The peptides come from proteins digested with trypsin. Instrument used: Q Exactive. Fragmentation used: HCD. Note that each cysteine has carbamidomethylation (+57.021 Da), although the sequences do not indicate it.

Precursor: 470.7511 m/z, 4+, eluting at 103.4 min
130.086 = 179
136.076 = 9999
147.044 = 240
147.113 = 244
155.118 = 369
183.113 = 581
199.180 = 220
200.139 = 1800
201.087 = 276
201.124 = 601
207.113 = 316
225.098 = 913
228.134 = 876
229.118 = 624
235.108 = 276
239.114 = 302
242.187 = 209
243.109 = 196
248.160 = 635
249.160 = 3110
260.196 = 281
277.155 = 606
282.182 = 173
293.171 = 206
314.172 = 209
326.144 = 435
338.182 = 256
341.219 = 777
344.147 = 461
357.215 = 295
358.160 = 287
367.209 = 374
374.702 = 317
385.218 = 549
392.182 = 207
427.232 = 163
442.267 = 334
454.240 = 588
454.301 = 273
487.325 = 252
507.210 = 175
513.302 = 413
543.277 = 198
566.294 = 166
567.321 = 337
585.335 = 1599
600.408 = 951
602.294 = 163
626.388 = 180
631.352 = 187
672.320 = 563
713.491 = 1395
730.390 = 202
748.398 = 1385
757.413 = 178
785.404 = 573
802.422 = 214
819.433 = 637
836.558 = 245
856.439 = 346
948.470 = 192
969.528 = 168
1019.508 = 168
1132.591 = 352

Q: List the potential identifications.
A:
* YLDDLKAELAYISHTK 99%

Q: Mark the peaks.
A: [(130.086, "y1-NH3"), (136.076, "Imm-Y"), (147.113, "y1"), (183.113, "int(IS-H2O)"), (200.139, "int(KA)"), (201.087, "int(AE)"), (201.124, "int(IS)"), (207.113, "int(AY-CO)"), (225.098, "int(SH)"), (229.118, "int(LD)"), (235.108, "int(AY)"), (239.114, "int(HT)"), (242.187, "int(LK)"), (248.160, "y2"), (249.160, "a2"), (277.155, "b2"), (293.171, "y5^2"), (314.172, "int(AEL)"), (326.144, "int(SHT)"), (338.182, "int(ISH)"), (344.147, "int(LDD)"), (357.215, "int(DLK)"), (367.209, "y3-H2O"), (374.702, "b6^2"), (385.218, "y3"), (392.182, "b3"), (442.267, "int(LKAE)"), (454.240, "y4-H2O"), (507.210, "b4"), (567.321, "y5-H2O"), (585.335, "y5"), (748.398, "b6"), (802.422, "y14^2"), (819.433, "b7"), (948.470, "b8"), (1132.591, "b10")]

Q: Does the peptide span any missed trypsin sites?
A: Yes; the enzyme missed 1, after K6.

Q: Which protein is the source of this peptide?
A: Uncharacterized protein (NEMVEDRAFT_v1g207979, A7S7H1), residues 279 to 294.

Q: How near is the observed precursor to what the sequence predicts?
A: From the calculated m/z, 470.7505, an error of +1.4 ppm follows.

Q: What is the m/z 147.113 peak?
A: The peak at m/z 147.113 is the ion y1, which here means the last residue (K), charge 1+.